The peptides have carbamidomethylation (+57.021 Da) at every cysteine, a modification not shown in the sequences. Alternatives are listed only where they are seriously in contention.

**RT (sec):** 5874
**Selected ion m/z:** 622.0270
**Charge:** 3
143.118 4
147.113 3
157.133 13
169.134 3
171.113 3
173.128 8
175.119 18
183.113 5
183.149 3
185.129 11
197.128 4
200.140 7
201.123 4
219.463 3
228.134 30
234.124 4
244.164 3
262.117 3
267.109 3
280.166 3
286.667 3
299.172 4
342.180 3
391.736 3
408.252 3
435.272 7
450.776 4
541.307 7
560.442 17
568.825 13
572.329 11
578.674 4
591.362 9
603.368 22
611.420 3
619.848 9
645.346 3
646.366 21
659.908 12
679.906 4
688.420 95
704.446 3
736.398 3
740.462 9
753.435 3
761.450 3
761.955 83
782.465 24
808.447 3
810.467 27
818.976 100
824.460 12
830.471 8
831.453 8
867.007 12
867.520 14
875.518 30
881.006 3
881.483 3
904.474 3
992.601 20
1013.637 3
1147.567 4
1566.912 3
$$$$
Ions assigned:
ion	m/z
y1 +R	175.119
y3 +FL	435.272
y4 +H	572.329
y4^2+	286.667
y6 +PL	782.465
y6^2+	391.736
y8 +PL	992.601
y10^2+ +GR	603.368
y11^2+ +L	659.908
y12^2+ +G	688.420
y13^2+ +F	761.955
y14^2+ +N	818.976
y15^2+ +L	875.518
b2 +(carb)-AL	228.134
b3 +N	342.180
y12-NH3^2+	679.906
y13-NH3^2+	753.435
y14-NH3^2+	810.467
y15-NH3^2+	867.007
a2	200.140
internal GL-CO	143.118
internal GL	171.113
internal NF-CO	234.124
internal NF	262.117
Candidate: (carb)-ALNFGLGRPLPLHFLR - almost certain, 99%
Chemical formula: C88H138N26O19
Source protein: G2/mitotic-specific cyclin-B1 (CCNB1, P14635)
Location: 292-307
Neutral mass: 1863.059 Da

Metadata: The sample originates from Homo sapiens. Sample details: strain: NB4; material: cells; medium: RPMI-1640; method: label-free nanoLC-MS/MS, Q Exactive, Top10 HCD. Digestion enzyme: trypsin. Fragmentation method: HCD.